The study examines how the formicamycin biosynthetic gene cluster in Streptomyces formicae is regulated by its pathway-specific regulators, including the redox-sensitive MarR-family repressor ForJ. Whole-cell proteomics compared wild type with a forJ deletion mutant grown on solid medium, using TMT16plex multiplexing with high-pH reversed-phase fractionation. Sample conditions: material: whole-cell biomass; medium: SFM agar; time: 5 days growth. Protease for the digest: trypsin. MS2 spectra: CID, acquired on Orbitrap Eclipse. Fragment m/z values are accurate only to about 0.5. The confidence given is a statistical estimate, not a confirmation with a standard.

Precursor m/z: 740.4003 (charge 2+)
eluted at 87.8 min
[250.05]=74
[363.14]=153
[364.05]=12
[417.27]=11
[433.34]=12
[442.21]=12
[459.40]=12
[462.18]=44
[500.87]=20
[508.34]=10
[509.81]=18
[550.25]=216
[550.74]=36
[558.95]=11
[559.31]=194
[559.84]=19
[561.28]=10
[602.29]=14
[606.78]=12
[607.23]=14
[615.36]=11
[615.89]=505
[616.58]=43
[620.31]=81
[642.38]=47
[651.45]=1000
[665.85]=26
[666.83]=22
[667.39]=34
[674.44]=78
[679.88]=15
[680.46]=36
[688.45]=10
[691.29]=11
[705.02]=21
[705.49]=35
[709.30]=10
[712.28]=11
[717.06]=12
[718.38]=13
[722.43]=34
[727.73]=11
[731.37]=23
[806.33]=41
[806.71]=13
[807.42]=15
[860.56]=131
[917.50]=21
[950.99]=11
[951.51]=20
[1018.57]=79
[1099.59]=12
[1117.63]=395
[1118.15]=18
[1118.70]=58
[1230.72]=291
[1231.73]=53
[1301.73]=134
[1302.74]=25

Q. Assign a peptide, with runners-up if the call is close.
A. (tmtpro)-QQLWGTVLAC(cam)
ID confidence: very strong

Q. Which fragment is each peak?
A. 250.05 = y2 | 363.14 = y3 | 364.05 = y3 isotope | 462.18 = y4 | 620.31 = y6 | 674.44 = b3 | 731.37 = precursor-H2O 2+ | 806.33 = y7 | 860.56 = b4 | 917.50 = b5 | 1018.57 = b6 | 1117.63 = b7 | 1230.72 = b8 | 1231.73 = b8 isotope | 1301.73 = b9 | 1302.74 = b9 isotope

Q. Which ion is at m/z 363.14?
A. m/z: 363.14 | Ion: y3 | Description: the last 3 residues (LAC), charge 1+

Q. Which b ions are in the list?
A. b3, b4, b5, b6, b7, b8 and b9.

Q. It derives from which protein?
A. Alkyl hydroperoxide reductase AhpD (ahpD, A0ABY3WI80), residues 37 to 46.